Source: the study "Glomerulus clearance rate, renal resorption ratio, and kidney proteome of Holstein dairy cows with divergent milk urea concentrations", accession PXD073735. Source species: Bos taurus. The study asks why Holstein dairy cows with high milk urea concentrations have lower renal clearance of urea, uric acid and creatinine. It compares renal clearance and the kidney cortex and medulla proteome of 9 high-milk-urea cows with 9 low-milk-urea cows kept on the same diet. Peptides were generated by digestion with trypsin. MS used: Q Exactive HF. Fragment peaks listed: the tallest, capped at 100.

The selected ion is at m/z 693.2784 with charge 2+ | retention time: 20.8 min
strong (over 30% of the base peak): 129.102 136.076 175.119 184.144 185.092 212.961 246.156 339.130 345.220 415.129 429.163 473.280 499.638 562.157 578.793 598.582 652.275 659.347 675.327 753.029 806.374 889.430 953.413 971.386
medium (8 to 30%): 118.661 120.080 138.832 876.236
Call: EGDMM[+15.9949]M[+15.9949]GEQVAR
Confidence in the match: confident, 99%
Other contenders: none in contention
Molecular formula: C52H88N16O22S3 | Calculated mass: 1384.5421 Da | Precursor mass error: +0.1 ppm | Explained intensity: 40% | Backbone bonds with an ion: 7 of 11 | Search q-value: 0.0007 | Neutral mass: 1384.542 Da | Order taken from the database: E1-M4, G7-E8
Fragment matches: y6 = 659.35; y1 = 175.12; y2 = 246.16; y7 = 806.37; b5-H2O = 562.16; y3 = 345.22; y4 = 473.28; y8 = 953.41; b4-H2O = 415.13